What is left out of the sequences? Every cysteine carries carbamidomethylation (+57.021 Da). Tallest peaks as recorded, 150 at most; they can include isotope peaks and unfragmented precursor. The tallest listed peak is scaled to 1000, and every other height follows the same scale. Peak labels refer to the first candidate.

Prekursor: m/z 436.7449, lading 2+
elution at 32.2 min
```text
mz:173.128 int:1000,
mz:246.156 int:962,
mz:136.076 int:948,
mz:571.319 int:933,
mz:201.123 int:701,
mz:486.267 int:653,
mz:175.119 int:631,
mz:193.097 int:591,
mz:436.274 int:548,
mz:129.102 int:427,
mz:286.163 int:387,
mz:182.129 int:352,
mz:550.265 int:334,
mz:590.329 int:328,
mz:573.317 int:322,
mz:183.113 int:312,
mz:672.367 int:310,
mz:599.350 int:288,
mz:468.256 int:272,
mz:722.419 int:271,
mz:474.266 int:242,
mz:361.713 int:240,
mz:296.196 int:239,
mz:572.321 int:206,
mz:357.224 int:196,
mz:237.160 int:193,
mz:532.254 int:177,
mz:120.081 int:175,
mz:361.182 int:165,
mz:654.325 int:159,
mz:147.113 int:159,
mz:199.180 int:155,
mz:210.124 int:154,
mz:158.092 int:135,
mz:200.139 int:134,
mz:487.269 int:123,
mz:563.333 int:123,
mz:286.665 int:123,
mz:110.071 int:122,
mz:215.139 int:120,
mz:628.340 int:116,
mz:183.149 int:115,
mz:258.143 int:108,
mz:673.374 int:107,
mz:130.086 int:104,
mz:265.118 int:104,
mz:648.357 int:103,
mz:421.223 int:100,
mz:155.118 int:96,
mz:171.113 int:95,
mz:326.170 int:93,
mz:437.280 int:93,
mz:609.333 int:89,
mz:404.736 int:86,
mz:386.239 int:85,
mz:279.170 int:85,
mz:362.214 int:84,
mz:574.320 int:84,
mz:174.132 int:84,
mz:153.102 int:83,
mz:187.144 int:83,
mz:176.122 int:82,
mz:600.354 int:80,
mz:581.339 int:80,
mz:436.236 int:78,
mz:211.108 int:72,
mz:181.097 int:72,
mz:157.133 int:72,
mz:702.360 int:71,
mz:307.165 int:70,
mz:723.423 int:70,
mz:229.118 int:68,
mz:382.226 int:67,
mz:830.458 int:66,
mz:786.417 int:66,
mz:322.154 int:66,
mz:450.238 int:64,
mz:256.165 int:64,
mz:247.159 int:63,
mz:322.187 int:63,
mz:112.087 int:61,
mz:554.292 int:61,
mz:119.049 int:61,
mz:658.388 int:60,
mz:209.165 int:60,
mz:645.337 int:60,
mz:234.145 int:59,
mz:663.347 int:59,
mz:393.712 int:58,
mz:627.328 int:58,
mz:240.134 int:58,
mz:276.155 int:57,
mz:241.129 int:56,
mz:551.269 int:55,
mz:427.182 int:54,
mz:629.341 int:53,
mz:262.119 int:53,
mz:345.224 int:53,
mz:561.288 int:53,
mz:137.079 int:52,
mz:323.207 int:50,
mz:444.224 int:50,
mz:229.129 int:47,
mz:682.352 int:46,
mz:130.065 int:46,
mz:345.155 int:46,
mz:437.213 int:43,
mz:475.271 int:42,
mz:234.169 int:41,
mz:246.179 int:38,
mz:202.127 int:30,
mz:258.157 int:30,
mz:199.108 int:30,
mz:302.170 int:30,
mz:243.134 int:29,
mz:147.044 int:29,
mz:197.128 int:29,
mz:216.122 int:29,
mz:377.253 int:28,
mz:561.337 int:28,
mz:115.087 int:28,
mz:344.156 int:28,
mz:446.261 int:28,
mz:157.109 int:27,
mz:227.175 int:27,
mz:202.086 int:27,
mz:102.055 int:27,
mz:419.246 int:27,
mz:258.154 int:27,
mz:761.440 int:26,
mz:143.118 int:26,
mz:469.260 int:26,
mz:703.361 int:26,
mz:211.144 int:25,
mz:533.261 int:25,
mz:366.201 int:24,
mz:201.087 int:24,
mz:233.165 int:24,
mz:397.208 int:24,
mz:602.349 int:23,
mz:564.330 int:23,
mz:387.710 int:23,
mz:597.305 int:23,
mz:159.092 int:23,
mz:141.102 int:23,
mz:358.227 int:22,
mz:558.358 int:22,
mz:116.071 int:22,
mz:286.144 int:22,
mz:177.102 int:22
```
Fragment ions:
- 175.119: y1
- 246.156: y2
- 361.182: y3
- 474.266: y4
- 571.319: y5
- 286.163: y5++
- 672.367: y6
- 201.123: b2
- 302.170: b3
- 627.328: b6
- 157.109: y1-H2O
- 158.092: y1-NH3
- 229.129: y2-NH3
- 344.156: y3-NH3
- 554.292: y5-NH3
- 183.113: b2-H2O
- 173.128: a2
- 326.170: internal PLD
- 397.208: internal PLDA
- 112.087: imm. R-NH3
- 174.132: a2 13C
- 176.122: y1 13C
- 202.127: b2 13C
- 247.159: y2 13C
- 286.665: y5++ 13C
- 475.271: y4 13C
- 572.321: y5 13C
- 673.374: y6 13C
Best hit: SLTPLDAR (99%)
PTMs: none
Molecular formula: C37H65N11O13
Theoretical neutral mass: 871.4763 Da
Precursor error: -1.2 ppm
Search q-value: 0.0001
Protein: Dimethyladenosine transferase 2, mitochondrial (TFB2M, Q9H5Q4)
Protein positions: 341-348
Likely interfering peptide: YEALKEPMVAR/3 at m/z 436.23, with y3 345.224, y5 573.317, y6 702.360, y7 830.458

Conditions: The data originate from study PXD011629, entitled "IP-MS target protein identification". Conditions of this sample: material: SDS-PAGE gel band of immunoprecipitate; treatment: immunoprecipitation with monoclonal antibody; extract: antibody pull-down, in-gel digest. Digestion: trypsin. Fragmentation used: HCD.